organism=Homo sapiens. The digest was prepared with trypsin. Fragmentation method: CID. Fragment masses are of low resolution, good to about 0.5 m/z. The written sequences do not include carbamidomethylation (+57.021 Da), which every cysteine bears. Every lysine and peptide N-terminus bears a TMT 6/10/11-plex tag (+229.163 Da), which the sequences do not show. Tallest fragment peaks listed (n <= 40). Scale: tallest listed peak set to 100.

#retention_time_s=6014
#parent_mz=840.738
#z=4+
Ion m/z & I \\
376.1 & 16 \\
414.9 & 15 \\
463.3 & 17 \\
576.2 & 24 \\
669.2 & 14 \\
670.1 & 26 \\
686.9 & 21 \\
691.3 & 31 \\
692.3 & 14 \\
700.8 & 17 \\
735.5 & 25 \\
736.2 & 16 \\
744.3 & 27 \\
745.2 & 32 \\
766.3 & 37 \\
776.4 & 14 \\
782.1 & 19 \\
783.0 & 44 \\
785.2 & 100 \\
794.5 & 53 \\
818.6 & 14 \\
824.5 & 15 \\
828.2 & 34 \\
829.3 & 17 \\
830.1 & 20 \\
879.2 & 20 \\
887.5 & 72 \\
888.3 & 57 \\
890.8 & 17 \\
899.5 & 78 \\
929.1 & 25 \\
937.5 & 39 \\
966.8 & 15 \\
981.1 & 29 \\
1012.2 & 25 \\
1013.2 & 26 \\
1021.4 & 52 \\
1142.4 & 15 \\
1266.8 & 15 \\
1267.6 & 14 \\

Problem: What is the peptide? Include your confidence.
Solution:
- APVVGILVLDGHSVPLPEPLEVAHDLSK (99%)

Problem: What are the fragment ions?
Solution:
376.1  y1
414.9  y5 2+
463.3  y2
576.2  y3
669.2  y10 2+
691.3  y4
692.3  y4 13C
700.8  b12 2+
744.3  b13 2+
766.3  b6
828.2  y5
829.3  y5 13C
879.2  b7
887.5  y14 2+
899.5  y6 or b16 2+
937.5  y15 2+
1012.2  b18 2+
1266.8  b23 2+

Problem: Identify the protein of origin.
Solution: LLGL scribble cell polarity complex component 2 (LLGL2, Q6P1M3), residues 774 to 801.

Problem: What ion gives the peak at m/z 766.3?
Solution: The ion observed at m/z 766.3 is b6. It represents the first 6 residues (APVVGI), charge 1+.

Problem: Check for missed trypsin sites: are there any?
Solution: The peptide contains none.

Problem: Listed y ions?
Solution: y1, y2, y3, y4, y5, y10, y14 and y15.